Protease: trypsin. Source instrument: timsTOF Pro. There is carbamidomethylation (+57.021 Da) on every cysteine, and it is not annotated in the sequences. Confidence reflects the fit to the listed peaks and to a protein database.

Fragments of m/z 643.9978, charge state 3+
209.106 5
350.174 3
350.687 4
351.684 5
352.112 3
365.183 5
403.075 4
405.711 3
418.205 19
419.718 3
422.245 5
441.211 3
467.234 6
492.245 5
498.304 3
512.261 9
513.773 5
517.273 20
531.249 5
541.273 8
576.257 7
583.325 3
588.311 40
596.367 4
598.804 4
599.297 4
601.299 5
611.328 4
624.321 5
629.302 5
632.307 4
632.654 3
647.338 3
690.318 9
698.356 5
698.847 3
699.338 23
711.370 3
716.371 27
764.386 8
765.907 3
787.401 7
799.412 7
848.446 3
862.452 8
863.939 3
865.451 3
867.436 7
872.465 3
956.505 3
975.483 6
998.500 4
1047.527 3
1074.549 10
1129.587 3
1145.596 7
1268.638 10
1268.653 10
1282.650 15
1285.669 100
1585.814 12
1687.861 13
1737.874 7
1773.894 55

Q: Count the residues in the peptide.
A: Residues: 19.

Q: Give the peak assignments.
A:
m/z 209.106: int(HA)
m/z 350.174: y6-NH3++
m/z 418.205: y3+
m/z 419.718: b9-H2O++
m/z 517.273: y4+
m/z 531.249: b6-H2O+
m/z 588.311: y5+
m/z 598.804: b13-H2O++
m/z 698.356: y6-H2O+
m/z 698.847: b15-NH3++
m/z 699.338: y6-NH3+
m/z 716.371: y6+
m/z 787.401: y7+
m/z 975.483: y9+
m/z 1074.549: y10+
m/z 1145.596: y11+
m/z 1282.650: y12+
m/z 1585.814: y15+
m/z 1737.874: b18-H2O+
m/z 1773.894: y17+

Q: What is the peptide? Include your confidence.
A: GVSTGFVHAVSTAQAVQDR 99%